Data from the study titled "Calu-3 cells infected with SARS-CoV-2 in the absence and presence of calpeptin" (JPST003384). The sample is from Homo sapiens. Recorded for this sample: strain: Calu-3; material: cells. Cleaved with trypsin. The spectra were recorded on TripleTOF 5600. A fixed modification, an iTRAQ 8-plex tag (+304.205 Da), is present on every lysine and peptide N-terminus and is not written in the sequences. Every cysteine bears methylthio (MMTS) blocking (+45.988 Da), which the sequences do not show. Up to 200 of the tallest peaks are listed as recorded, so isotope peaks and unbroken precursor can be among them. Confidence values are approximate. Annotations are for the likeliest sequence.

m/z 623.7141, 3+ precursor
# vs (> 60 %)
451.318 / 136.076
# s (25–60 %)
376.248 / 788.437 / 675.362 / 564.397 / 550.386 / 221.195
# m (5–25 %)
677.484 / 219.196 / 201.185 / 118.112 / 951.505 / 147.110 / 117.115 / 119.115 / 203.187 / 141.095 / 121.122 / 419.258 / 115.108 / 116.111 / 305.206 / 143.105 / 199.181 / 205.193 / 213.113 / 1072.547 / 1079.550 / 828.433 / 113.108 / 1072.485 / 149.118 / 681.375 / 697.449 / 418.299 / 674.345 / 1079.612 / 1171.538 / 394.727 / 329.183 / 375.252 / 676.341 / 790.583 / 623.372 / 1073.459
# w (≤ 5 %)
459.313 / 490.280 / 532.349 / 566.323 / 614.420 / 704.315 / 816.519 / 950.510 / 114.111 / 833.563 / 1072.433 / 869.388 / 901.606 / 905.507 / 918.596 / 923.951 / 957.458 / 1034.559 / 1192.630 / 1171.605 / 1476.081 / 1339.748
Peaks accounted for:
| m/z | ion |
|---|---|
| 451.318 | y1 |
| 564.397 | y2 |
| 677.484 | y3 |
| 790.583 | y4 |
| 376.248 | b1 |
| 675.362 | b4 |
| 788.437 | b5 |
| 951.505 | b6 |
| 1079.550 | b7 |
| 1192.630 | b8 |
| 901.606 | y5-NH3 |
| 532.349 | a3 |
| 136.076 | immonium Y |
| 113.108 | reporter ion |
| 114.111 | reporter ion |
| 115.108 | reporter ion |
| 116.111 | reporter ion |
| 117.115 | reporter ion |
| 118.112 | reporter ion |
| 119.115 | reporter ion |
| 121.122 | reporter ion |
Peptide: APSDLYQIILK [0.99]
Formula: C73[13C]14H145N19[15N]2O23
Precursor mass error: -1.5 ppm
Share of listed intensity explained: 55%
Cleavages seen: 8 of 10
Protein match: Calpain-1 catalytic subunit (CAPN1, P07384)
Position in protein: 230-240
Observed mass: 1868.120 Da
Order taken from the database: P2-D4